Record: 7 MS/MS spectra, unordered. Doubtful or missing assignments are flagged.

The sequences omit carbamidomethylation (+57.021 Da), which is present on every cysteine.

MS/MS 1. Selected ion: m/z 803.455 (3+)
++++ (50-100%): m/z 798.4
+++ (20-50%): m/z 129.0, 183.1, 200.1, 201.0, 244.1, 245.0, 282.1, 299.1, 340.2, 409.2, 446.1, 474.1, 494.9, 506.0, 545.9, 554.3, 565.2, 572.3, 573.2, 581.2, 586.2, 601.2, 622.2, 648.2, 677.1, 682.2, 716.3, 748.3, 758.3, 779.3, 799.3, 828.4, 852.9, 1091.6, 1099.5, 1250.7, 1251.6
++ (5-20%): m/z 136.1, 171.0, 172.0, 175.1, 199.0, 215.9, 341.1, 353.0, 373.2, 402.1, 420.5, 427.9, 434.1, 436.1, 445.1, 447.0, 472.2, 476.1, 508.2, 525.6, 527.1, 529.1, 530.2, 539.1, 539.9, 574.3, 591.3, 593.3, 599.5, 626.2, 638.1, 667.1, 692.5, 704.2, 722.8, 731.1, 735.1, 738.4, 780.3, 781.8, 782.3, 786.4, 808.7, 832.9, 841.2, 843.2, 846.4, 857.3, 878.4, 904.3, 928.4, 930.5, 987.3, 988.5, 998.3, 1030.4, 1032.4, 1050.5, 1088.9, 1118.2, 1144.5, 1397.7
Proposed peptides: {"AQVLSALAEKFPELLPEALAAAR": "doubtful"}
Fragment matches:
- 798.4: y8
- 799.3: y8 M+1
- 1250.7: y12
- 572.3: y6
- 200.1: b2
- 299.1: b3
- 828.4: y15^2
- 175.1: y1
- 1397.7: y13
- 172.0: a2

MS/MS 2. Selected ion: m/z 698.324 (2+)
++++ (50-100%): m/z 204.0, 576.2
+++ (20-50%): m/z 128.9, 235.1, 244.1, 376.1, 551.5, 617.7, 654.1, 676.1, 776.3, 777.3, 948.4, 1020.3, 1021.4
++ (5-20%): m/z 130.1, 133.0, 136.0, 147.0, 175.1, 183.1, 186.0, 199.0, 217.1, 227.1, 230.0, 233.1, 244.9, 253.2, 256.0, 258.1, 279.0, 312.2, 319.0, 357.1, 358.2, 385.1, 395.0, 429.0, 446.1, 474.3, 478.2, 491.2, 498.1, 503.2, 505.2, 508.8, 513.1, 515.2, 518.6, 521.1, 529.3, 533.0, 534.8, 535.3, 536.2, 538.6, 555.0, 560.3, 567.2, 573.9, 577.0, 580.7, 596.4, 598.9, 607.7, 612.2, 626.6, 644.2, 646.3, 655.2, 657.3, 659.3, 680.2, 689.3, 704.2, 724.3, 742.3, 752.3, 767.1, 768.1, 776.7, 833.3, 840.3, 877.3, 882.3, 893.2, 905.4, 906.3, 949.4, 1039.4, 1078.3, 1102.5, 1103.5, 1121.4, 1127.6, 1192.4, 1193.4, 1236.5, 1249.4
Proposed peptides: none found

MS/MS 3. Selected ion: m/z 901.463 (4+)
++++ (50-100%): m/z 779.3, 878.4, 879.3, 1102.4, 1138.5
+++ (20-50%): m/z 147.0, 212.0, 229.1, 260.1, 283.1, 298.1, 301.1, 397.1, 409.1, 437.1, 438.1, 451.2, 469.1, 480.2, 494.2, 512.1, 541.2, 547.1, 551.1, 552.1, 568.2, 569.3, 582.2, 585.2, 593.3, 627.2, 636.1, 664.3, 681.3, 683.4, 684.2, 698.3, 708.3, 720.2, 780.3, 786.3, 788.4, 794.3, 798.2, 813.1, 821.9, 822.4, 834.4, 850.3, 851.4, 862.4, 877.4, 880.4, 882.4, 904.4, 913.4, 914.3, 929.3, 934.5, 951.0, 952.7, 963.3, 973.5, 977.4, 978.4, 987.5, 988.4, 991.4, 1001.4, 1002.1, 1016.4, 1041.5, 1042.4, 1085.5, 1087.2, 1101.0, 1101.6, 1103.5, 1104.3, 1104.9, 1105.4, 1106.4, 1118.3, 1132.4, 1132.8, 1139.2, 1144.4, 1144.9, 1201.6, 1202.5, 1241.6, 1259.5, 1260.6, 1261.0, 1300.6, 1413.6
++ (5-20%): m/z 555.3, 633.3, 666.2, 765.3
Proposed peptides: no peptide assigned

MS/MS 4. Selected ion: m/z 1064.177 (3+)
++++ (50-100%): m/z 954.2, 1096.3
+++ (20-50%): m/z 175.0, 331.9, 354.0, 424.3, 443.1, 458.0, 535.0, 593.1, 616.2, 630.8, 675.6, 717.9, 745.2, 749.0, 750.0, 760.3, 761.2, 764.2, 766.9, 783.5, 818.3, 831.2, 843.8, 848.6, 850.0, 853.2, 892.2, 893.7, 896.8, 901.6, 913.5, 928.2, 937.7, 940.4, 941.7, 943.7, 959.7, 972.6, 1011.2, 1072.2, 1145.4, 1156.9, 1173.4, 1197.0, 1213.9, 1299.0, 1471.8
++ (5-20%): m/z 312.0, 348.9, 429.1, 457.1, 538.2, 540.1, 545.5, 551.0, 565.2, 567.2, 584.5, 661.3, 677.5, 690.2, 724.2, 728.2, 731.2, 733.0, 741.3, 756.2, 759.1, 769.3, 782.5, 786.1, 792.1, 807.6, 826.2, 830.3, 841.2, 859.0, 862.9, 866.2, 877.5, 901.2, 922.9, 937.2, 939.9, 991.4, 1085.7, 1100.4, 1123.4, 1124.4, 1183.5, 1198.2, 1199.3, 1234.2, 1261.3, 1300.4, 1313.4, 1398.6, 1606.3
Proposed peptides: no peptide assigned

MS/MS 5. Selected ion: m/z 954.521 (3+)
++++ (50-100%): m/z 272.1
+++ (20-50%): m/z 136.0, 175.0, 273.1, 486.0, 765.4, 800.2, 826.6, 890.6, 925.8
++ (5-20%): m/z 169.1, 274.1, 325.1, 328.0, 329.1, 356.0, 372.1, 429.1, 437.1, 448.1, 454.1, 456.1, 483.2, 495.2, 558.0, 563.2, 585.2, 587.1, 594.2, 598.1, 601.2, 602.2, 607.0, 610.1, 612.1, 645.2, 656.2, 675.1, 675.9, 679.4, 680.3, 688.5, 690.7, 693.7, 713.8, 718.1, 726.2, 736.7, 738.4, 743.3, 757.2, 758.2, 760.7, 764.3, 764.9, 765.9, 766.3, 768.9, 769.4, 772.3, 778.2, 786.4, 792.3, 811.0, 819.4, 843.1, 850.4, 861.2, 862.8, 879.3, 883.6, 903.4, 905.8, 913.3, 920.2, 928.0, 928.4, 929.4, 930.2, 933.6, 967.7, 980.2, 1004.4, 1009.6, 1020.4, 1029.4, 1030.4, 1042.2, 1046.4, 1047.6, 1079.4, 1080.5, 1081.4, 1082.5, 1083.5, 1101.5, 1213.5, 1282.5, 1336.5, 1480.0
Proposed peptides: no peptide assigned

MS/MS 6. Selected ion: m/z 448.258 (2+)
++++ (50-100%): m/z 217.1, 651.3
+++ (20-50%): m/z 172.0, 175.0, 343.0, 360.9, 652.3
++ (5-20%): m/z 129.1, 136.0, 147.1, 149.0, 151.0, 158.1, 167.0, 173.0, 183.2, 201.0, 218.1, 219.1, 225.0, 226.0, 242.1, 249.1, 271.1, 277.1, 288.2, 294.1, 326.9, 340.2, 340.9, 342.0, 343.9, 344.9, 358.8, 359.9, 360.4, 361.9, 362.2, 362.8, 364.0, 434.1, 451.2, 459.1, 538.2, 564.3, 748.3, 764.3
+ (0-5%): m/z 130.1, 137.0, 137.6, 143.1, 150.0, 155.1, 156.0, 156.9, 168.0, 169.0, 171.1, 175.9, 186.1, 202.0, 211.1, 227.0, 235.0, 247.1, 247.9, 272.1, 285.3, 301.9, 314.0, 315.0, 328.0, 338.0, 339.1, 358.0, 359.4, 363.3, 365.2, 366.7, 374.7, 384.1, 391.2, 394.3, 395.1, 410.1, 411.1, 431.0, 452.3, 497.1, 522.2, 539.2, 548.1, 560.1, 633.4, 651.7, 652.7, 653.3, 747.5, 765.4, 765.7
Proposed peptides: {"MISIYLR": "fairly confident", "FPLYSLR": "doubtful"}
Intensity explained: 29%; Cleavages seen: 6 of 6
Fragment matches for the leading candidate:
- 651.3: y5
- 217.1: a2
- 175.0: y1
- 764.3: y6
- 434.1: y3-NH3
- 136.0: imm Y
- 271.1: y2-NH3
- 451.2: y3
- 288.2: y2
- 564.3: y4
- 765.4: y6 M+1
- 314.0: b3-H2O

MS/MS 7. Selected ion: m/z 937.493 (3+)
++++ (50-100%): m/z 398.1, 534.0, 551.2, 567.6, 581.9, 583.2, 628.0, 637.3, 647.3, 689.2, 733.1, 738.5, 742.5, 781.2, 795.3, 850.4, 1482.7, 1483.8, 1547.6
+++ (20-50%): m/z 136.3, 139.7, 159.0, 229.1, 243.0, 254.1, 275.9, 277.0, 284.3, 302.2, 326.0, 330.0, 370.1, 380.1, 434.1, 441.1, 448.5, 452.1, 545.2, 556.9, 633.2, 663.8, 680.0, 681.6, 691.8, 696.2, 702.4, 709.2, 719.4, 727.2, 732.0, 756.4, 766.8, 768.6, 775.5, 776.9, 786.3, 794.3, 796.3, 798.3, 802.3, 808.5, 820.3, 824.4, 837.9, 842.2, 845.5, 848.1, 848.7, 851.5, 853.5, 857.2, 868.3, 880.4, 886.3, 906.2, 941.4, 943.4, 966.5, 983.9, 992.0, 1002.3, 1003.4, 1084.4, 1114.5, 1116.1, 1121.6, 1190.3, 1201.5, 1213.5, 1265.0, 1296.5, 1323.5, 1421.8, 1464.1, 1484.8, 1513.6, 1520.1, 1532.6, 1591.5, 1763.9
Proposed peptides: no reliable match

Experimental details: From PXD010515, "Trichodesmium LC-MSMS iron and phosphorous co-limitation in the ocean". The sample material stems from Trichodesmium erythraeum IMS101. Conditions of this sample: strain: IMS101. Proteolysis: trypsin. Instrument for these spectra: Orbitrap Fusion. MS2 resolution: low (0.5 m/z tolerance).